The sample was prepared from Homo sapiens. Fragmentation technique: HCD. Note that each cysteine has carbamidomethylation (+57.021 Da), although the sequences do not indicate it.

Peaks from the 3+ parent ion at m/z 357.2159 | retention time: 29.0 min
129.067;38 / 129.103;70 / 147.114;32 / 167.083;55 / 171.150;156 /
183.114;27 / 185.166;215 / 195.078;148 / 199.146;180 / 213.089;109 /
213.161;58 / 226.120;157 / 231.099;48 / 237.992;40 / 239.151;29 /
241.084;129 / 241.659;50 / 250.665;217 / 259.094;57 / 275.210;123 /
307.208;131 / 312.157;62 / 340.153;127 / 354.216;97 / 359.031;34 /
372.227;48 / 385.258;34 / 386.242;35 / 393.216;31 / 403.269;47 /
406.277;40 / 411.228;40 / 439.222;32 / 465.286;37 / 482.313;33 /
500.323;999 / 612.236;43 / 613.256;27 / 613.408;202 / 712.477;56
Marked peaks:
147.11,y1
275.21,y2
403.27,y3
500.32,y4
250.67,y4²⁺
613.41,y5
307.21,y5²⁺
712.48,y6
406.28,y7²⁺
259.09,b2
129.10,y1-H2O
385.26,y3-H2O
386.24,y3-NH3
482.31,y4-H2O
241.08,b2-H2O
340.15,b3-H2O
439.22,b4-H2O
231.10,a2
171.15,int. VV-CO
185.17,int. VI-CO
199.15,int. VV
213.16,int. VI
226.12,int. PQ
354.22,int. PQK
Top hit: EEVVIPQKK
ID confidence: near certain
Other contenders: nothing close
Modified residues: none
Molecular formula: C48H84N12O15
Calculated monoisotopic mass: 1068.6179 Da
Share of listed intensity explained: 80%
Backbone bonds with an ion: 7 of 8
Protein's organism: Homo sapiens